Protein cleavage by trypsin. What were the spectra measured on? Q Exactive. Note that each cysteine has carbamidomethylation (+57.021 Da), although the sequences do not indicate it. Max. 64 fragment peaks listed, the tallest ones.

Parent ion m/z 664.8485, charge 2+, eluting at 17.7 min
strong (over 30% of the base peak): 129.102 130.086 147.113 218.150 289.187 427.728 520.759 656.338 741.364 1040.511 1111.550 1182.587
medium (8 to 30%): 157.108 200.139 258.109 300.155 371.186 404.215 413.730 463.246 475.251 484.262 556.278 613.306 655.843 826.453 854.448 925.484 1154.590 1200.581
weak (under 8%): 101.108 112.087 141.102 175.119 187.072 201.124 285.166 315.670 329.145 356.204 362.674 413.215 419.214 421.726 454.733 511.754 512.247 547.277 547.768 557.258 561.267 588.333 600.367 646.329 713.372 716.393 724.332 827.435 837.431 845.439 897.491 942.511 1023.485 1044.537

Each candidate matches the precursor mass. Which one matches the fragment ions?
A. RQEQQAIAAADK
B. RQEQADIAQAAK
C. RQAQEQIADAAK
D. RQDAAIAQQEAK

Option C. Matched b and y ions stand at 13 for A, 12 for B, 24 for C and 10 for D.

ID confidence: near certain
Peaks accounted for: 101.108 -> imm K; 112.087 -> imm R-NH3; 129.102 -> y_1-H2O; 130.086 -> y_1-NH3; 147.113 -> y_1; 187.072 -> internal-AD; 200.139 -> y_2-H2O; 201.124 -> y_2-NH3; 218.150 -> y_2; 258.109 -> internal-QE; 285.166 -> b_2; 289.187 -> y_3; 300.155 -> internal-IAD; 329.145 -> internal-AQE; 356.204 -> b_3; 362.674 -> b_6-NH3++; 371.186 -> b_6++; 404.215 -> y_4; 419.214 -> b_7-NH3++; 427.728 -> b_7++; 454.733 -> b_8-NH3++; 463.246 -> b_8++; 475.251 -> y_5; 484.262 -> b_4; 511.754 -> b_9-H2O++; 512.247 -> b_9-NH3++; 520.759 -> b_9++; 547.277 -> b_10-H2O++; 547.768 -> b_10-NH3++; 556.278 -> b_10++; 588.333 -> y_6; 613.306 -> b_5; 655.843 -> precursor-H2O++; 656.338 -> precursor-NH3++; 713.372 -> a_6; 716.393 -> y_7; 724.332 -> b_6-NH3; 741.364 -> b_6; 826.453 -> a_7; 845.439 -> y_8; 854.448 -> b_7; 897.491 -> a_8; 925.484 -> b_8; 1023.485 -> b_9-NH3; 1040.511 -> b_9; 1044.537 -> y_10; 1111.550 -> b_10; 1154.590 -> y_11-H2O; 1182.587 -> b_11